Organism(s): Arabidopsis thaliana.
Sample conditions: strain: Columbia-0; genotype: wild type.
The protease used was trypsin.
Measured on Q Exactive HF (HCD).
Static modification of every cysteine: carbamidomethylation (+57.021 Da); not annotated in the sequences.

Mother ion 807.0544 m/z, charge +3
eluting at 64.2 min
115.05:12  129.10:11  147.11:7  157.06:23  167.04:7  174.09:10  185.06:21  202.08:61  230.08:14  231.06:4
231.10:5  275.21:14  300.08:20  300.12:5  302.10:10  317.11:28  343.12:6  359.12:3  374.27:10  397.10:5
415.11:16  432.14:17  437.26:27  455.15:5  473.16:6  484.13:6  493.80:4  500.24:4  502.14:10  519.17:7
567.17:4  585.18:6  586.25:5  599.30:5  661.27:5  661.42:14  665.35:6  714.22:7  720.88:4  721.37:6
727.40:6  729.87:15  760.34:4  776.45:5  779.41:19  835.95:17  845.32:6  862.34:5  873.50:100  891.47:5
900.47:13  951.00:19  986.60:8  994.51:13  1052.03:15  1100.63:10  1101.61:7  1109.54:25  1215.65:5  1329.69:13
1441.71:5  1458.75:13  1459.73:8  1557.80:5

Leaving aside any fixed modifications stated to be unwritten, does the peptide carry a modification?
No, none.

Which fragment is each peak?
y1-H2O at 129.10; y1 at 147.11; a2 at 174.09; b2-NH3 at 185.06; b2 at 202.08; int ND at 230.08; int DD at 231.06; int TE at 231.10; y2 at 275.21; b3-NH3 at 300.08; int PDS at 300.12; b3 at 317.11; int END at 359.12; y3 at 374.27; b4-NH3 at 415.11; b4 at 432.14; y8^2 at 437.26; int ENDN at 473.16; y9^2 at 493.80; int PDSSI at 500.24; b5-NH3 at 502.14; b5 at 519.17; int PDSSIV at 599.30; y6 at 661.42; y12^2 at 665.35; y13-H2O^2 at 720.88; y13-NH3^2 at 721.37; y13^2 at 729.87; y7 at 776.45; y14^2 at 779.41; y15^2 at 835.95; b8-NH3 at 845.32; b8 at 862.34; y8 at 873.50; y16-H2O^2 at 891.47; y16^2 at 900.47; y17^2 at 951.00; y9 at 986.60; y18^2 at 994.51; y19^2 at 1052.03; y10 at 1100.63; y20^2 at 1109.54; y11 at 1215.65; y12 at 1329.69; y13-NH3 at 1441.71; y13 at 1458.75; y14 at 1557.80

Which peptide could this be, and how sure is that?
SNDDSTELVENDNLPDSSIVKK (99%)

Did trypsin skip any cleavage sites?
Missed cleavage count: 1; located after K21.